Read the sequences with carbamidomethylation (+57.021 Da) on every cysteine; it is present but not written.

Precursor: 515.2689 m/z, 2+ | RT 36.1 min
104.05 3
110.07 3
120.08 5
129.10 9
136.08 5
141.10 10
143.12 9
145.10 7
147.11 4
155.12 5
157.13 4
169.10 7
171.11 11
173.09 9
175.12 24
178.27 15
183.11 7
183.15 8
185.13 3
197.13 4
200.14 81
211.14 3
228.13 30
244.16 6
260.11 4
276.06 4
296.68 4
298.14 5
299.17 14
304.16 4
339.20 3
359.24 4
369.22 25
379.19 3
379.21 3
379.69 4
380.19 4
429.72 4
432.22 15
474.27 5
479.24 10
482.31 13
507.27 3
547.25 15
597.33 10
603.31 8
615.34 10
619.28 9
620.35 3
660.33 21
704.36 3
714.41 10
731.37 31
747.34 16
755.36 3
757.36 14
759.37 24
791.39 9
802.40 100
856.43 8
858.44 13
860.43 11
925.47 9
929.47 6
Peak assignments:
175.12 y1 +R
432.22 y4 +AAD
547.25 y5 +D
660.33 y6 +L
731.37 y7 +A
802.40 y8 +A
228.13 b2 +NI
299.17 b3 +A
200.14 a2
157.13 int. IA-28
185.13 int. IA
Interpretation: NIAALDAADR
Confidence: confident
Mods: none | Formula: C42H72N14O16 | Calculated monoisotopic mass: 1028.5251 Da | Mass error: -1.8 ppm | Intensity explained: 46% | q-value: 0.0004 | Stretches of unproven order: N1-I2, A7-D9

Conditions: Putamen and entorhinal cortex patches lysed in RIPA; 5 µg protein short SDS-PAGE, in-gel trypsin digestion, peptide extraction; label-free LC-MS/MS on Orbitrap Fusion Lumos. Experimental condition: organism: Papio (baboon). The proteins were cleaved with trypsin. Fragmentation was carried out by HCD, with Orbitrap Fusion Lumos as the instrument.